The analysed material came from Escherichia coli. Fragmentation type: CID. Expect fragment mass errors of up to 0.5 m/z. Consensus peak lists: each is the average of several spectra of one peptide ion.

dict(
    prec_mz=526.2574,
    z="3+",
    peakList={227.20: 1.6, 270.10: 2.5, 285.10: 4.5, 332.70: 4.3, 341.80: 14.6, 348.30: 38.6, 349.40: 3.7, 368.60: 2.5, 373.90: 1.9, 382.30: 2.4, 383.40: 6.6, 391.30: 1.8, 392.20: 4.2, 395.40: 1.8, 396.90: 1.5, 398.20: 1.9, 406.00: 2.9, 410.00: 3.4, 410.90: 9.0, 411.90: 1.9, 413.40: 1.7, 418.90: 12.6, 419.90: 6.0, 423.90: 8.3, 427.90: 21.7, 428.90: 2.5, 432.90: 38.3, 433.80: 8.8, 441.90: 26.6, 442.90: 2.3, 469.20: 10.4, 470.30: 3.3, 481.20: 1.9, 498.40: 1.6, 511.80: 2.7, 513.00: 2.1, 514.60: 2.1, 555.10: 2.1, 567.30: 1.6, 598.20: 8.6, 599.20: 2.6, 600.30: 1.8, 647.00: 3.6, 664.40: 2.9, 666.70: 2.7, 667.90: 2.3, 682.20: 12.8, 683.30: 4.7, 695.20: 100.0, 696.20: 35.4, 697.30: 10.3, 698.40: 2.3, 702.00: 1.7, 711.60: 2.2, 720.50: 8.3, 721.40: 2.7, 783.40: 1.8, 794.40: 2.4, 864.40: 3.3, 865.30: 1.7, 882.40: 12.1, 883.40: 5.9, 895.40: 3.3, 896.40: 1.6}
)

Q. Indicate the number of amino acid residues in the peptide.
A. Its length is 13 residues.

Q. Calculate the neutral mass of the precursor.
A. Multiplying (m/z − 1.00728) by 3 gives a neutral mass of 1575.750 Da.

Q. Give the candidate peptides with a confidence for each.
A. HFKPGDTVPEMYR (very high, 99%)

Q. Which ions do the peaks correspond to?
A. 285.10 (b(2)) | 341.80 (b(6)²⁺) | 348.30 (y(5)²⁺) | 392.20 (b(7)²⁺) | 432.90 (b(8)-H2O²⁺) | 441.90 (b(8)²⁺) | 469.20 (y(3)) | 470.30 (y(3) 13C) | 567.30 (b(5)) | 598.20 (y(4)) | 599.20 (y(4) 13C) | 647.00 (y(11)²⁺) | 682.20 (b(6)) | 683.30 (b(6) 13C) | 695.20 (y(5)) | 696.20 (y(5) 13C) | 720.50 (y(12)²⁺) | 794.40 (y(6)) | 864.40 (b(8)-H2O) | 865.30 (b(8)-H2O 13C) | 882.40 (b(8)) | 883.40 (b(8) 13C) | 895.40 (y(7)) | 896.40 (y(7) 13C)

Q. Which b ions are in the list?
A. b2, b5, b6, b7 and b8.

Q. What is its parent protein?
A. Nickel/cobalt homeostasis protein RcnB (rcnB, P64534), residues 48 to 60.

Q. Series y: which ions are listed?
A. y3, y4, y5, y6, y7, y11 and y12.